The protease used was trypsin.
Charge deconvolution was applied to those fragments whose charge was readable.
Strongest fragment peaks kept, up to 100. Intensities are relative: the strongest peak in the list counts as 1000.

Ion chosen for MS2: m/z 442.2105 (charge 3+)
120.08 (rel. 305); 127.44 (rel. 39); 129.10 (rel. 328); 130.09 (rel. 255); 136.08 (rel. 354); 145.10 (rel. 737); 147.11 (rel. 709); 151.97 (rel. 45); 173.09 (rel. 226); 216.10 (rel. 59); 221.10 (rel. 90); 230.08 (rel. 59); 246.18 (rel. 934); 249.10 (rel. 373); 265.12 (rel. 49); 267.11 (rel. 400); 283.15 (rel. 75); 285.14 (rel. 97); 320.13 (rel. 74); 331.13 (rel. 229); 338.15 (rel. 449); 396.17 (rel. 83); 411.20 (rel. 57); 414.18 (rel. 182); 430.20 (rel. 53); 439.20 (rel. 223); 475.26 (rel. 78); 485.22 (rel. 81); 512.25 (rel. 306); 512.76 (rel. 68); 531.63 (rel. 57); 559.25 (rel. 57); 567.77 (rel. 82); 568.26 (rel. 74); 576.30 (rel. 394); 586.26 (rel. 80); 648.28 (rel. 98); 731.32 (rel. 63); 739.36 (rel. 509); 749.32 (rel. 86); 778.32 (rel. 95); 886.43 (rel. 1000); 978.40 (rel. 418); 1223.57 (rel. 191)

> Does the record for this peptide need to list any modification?
The answer is no.

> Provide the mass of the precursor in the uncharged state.
Subtract 1.00728 from the m/z and multiply the result by 3: 1323.610 Da.

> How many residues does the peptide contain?
11 residues long.

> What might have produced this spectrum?
TAEHFYTNDVK
Probability: 0.99

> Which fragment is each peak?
{"886.43": "y7", "246.18": "y2", "145.10": "a2", "147.11": "y1", "739.36": "y6", "338.15": "internal-AEH", "267.11": "internal-EH", "576.30": "y5", "249.10": "internal-EH-H2O", "136.08": "imm Y", "129.10": "y1-H2O", "512.25": "y8^2", "120.08": "imm F", "130.09": "y1-NH3", "331.13": "internal-TND", "173.09": "b2", "439.20": "b4", "1223.57": "y10", "414.18": "internal-EHF", "285.14": "internal-HF", "749.32": "b6", "396.17": "internal-EHF-H2O", "567.77": "y9-H2O^2", "485.22": "internal-AEHF", "586.26": "b5", "475.26": "y4", "320.13": "internal-AEH-H2O", "568.26": "b5-H2O", "731.32": "b6-H2O", "230.08": "internal-ND", "216.10": "internal-TN", "411.20": "a4", "430.20": "internal-TNDV", "265.12": "internal-YT"}